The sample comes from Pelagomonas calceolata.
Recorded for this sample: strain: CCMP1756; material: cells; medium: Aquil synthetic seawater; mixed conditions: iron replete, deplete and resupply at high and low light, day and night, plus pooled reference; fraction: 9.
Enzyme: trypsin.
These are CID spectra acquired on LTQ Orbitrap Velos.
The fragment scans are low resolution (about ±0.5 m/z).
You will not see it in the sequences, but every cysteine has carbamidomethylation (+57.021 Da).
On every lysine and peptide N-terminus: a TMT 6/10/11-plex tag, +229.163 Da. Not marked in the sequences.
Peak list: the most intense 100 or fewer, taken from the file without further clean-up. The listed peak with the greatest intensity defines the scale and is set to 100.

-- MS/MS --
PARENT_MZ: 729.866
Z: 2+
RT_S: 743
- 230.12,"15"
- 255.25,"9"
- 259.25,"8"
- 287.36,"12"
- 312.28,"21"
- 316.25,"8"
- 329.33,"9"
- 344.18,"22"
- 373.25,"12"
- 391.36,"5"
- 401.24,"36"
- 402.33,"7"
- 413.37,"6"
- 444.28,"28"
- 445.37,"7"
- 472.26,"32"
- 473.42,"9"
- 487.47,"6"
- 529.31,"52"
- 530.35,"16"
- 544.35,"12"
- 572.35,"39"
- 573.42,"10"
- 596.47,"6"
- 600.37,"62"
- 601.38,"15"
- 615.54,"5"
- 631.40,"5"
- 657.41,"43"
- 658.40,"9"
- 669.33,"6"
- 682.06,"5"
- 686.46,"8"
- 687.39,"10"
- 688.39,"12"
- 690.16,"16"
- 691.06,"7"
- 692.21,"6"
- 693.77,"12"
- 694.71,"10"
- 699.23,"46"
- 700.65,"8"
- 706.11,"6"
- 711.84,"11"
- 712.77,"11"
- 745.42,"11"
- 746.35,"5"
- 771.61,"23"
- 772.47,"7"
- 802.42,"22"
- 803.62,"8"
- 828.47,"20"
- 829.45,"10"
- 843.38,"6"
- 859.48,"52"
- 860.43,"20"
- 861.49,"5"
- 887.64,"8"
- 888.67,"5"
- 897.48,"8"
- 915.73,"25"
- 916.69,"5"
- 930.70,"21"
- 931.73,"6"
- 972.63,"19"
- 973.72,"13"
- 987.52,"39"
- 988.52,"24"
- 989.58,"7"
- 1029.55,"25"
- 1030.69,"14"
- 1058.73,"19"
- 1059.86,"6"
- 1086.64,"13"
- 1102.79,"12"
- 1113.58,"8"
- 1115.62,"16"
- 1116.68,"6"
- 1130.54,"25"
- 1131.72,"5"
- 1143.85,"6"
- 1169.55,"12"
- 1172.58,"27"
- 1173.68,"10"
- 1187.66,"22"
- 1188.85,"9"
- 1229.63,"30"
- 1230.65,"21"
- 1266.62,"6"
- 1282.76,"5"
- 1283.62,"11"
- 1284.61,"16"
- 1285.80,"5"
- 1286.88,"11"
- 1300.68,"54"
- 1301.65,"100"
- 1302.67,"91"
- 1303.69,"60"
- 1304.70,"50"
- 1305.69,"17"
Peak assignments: 259.25 = a1+, 287.36 = b1+, 316.25 = a2+, 329.33 = y3+, 344.18 = b2+, 373.25 = a3+, 401.24 = b3+, 402.33 = b3+ isotope, 444.28 = a4+, 472.26 = b4+, 473.42 = b4+ isotope, 529.31 = b5+, 530.35 = b5+ isotope, 544.35 = y6+, 572.35 = a6+, 600.37 = b6+, 601.38 = b6+ isotope, 631.40 = y7+, 657.41 = b7+, 658.40 = b7+ isotope, 686.46 = a8+, 688.39 = y8+, 745.42 = y9+, 746.35 = y9+ isotope, 802.42 = y10+, 803.62 = y10+ isotope, 828.47 = b10+, 829.45 = b10+ isotope, 859.48 = y11+, 860.43 = y11+ isotope, 897.48 = b11-H2O+, 972.63 = b12+, 973.72 = b12+ isotope, 987.52 = y13+, 988.52 = y13+ isotope, 1029.55 = b13+, 1030.69 = b13+ isotope, 1113.58 = b14-NH3+, 1115.62 = y15+, 1116.68 = y15+ isotope, 1130.54 = b14+, 1131.72 = b14+ isotope, 1169.55 = b15-H2O+, 1172.58 = y16+, 1173.68 = y16+ isotope, 1187.66 = b15+, 1188.85 = b15+ isotope, 1266.62 = b16-H2O+, 1284.61 = b16+, 1285.80 = b16+ isotope
ID: GGGAGAGGGGSGGTGPR
Confidence in the match: very strong, 99%
PTMs: only the fixed ones; Chemical formula: C54[13C]4H96N21[15N]O22; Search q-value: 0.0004; Source protein: MI domain-containing protein (PCAL00307_LOCUS9260, A0A6S8U452); Location: 154-170; Taxon: Pelagomonas calceolata; Measured neutral mass: 1457.717 Da